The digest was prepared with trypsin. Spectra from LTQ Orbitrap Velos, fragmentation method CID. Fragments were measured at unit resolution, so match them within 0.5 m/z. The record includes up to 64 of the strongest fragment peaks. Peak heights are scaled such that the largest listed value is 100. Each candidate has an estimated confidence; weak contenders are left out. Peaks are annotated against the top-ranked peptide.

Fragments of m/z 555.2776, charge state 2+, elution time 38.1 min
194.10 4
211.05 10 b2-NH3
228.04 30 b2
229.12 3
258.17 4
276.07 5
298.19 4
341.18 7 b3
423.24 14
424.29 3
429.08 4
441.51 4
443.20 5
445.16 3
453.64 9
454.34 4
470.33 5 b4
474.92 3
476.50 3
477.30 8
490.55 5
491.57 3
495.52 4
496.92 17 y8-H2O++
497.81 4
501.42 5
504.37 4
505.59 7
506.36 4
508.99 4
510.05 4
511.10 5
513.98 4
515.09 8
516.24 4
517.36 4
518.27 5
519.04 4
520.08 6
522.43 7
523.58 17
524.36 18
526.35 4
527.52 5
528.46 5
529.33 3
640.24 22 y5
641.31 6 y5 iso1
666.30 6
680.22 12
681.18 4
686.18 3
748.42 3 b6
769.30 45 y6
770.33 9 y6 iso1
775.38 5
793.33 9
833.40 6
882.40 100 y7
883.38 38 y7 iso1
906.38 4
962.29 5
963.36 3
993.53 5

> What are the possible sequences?
VQIEYDQSK - 0.99

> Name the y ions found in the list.
y5, y6 and y7.

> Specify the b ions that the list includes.
b2, b3, b4 and b6.